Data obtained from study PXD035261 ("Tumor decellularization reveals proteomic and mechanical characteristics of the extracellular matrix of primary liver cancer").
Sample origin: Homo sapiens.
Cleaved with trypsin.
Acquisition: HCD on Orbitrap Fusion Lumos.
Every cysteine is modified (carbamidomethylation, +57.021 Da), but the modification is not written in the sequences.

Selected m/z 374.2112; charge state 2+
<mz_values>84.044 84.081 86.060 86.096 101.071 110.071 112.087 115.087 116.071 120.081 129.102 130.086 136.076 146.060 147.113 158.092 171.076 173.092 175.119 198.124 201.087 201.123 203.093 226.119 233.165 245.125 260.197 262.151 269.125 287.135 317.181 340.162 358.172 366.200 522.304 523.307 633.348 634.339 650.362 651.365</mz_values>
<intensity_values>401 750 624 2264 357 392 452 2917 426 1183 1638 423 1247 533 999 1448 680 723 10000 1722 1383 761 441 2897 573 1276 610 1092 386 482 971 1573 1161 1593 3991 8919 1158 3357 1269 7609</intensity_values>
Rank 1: PAGALYR
P(correct): 75%
Alternative assignments: none in contention
Labelled peaks:
immonium L/I	86.096
immonium R-NH3	112.087
immonium Y	136.076
y1-NH3	158.092
y1	175.119
a3	198.124
b3	226.119
y4	522.304
y6	650.362